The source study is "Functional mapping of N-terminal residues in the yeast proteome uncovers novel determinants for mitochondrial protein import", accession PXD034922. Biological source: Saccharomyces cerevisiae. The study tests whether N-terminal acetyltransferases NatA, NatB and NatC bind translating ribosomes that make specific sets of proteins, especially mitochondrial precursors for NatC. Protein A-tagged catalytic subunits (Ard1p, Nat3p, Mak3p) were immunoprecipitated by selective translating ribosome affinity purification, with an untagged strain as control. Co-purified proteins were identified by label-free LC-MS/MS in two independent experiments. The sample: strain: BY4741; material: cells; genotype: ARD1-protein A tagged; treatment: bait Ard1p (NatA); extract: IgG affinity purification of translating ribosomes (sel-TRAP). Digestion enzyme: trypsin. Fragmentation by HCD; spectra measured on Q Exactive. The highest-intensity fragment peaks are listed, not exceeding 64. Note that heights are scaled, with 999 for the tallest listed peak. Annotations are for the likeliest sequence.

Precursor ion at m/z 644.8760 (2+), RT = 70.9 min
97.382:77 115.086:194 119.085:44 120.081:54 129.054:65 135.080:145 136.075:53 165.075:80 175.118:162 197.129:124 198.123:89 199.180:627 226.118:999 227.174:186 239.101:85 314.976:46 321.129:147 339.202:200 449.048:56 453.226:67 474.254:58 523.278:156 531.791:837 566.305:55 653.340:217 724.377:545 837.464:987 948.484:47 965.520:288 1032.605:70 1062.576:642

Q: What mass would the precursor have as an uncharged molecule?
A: Take the m/z, subtract 1.00728, multiply what remains by 2, and you get 1287.737 Da.

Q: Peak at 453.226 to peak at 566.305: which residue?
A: The match is leucine or isoleucine (L/I): gap 113.079, residue mass 113.084.

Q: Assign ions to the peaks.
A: 120.081 [Imm-F], 175.118 [y1], 198.123 [internal PQ-28], 199.180 [a2], 226.118 [internal PQ], 227.174 [b2], 339.202 [internal IPQ], 453.226 [y3], 474.254 [y8-18^2], 523.278 [y9-17^2], 531.791 [y9^2], 566.305 [y4], 653.340 [y5], 724.377 [y6], 837.464 [y7], 948.484 [y8-17], 965.520 [y8], 1062.576 [y9]

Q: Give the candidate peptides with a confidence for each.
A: IIPQLASLMFR [0.99]

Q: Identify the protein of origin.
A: Target of rapamycin complex 2 subunit TSC11 (TSC11, P40061), residues 840 to 850.

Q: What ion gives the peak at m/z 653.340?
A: Identity of m/z 653.340: y5 - the last 5 residues (SLMFR), charge 1+.

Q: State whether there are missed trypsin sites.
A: There are none.

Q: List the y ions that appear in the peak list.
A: y1, y3, y4, y5, y6, y7, y8 and y9.